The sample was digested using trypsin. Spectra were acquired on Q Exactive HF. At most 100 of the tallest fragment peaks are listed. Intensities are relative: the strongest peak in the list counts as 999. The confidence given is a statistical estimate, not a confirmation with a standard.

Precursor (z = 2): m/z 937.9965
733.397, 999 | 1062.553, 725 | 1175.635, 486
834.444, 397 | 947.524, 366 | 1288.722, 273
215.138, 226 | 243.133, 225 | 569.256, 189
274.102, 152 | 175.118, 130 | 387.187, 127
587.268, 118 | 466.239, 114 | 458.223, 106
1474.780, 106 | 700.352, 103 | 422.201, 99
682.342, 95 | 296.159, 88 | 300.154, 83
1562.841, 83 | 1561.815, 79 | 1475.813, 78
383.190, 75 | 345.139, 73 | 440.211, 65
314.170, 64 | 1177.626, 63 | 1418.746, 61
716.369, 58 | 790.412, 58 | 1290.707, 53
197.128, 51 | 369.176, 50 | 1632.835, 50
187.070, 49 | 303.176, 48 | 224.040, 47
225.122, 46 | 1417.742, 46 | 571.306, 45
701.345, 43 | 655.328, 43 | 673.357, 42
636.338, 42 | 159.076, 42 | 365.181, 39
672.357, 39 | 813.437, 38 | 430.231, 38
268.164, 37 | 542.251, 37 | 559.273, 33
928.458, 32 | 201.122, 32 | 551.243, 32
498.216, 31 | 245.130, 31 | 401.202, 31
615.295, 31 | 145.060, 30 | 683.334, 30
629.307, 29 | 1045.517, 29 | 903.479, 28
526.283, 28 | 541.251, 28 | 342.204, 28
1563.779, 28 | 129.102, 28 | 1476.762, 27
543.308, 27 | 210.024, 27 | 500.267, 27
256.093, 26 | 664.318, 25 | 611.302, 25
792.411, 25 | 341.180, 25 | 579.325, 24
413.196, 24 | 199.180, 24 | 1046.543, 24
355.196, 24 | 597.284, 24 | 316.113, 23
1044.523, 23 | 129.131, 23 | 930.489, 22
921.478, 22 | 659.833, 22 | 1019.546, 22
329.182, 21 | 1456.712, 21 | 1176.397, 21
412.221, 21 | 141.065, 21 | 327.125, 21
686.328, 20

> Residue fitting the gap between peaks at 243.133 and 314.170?
For a gap of 71.037, the match is alanine (A), with residue mass 71.037.

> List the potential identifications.
* ELASGELIDLTPGLYQR - 0.99

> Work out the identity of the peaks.
internal-AS-H2O 141.07
internal-SG 145.06
internal-AS 159.08
y(1) 175.12
internal-GE 187.07
a(2) 215.14
b(2)-H2O 225.12
b(2) 243.13
internal-SGE-H2O 256.09
internal-PGL 268.16
internal-SGE 274.10
b(3)-H2O 296.16
internal-GEL 300.15
y(2) 303.18
b(3) 314.17
internal-LASG 329.18
internal-ASGE 345.14
b(4)-H2O 383.19
internal-SGEL 387.19
b(4) 401.20
a(5) 430.23
b(5)-H2O 440.21
b(5) 458.22
y(3) 466.24
a(6) 559.27
b(6)-H2O 569.26
y(4) 579.33
b(6) 587.27
y(5) 636.34
a(7) 672.36
b(7)-H2O 682.34
b(7) 700.35
y(6)-NH3 716.37
y(6) 733.40
b(8) 813.44
y(7) 834.44
b(9) 928.46
y(8) 947.52
y(9)-NH3 1045.52
y(9) 1062.55
y(10) 1175.64
y(11) 1288.72
y(13) 1474.78
y(14) 1561.82

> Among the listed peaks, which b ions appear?
b2, b3, b4, b5, b6, b7, b8 and b9.

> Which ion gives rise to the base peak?
The peak at m/z 733.397 is y(6): the last 6 residues (PGLYQR), charge 1+.